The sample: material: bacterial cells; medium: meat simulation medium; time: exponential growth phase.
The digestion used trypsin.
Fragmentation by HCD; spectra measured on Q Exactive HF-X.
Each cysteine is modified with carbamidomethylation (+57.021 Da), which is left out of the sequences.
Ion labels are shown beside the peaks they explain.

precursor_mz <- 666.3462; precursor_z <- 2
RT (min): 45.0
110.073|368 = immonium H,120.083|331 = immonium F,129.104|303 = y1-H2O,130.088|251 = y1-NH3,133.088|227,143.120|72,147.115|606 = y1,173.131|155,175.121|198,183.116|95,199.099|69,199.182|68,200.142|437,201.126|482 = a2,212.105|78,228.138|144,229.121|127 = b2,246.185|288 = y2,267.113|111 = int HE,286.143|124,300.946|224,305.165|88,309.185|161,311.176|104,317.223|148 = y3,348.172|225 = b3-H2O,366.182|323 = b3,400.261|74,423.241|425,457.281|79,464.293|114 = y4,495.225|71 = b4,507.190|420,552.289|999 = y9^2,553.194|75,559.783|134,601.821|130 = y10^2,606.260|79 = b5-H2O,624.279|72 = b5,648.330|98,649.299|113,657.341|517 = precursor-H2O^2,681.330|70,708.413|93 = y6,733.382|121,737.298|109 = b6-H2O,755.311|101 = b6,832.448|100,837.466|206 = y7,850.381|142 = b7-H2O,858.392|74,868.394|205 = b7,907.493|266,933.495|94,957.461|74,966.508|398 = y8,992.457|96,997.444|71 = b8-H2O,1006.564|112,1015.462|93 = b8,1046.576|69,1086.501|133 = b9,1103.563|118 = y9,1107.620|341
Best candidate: EVHEEMLFAVK
Match confidence: 99%
Elemental formula: C60H94N14O18S | Monoisotopic mass: 1330.6591 Da | Mass error: +14.0 ppm | Matched intensity: 59% | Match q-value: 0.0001 | Protein: Peptidyl-tRNA hydrolase (pth, A0AAW8R8D8) | Location: 153-163 | Measured neutral mass: 1330.678 Da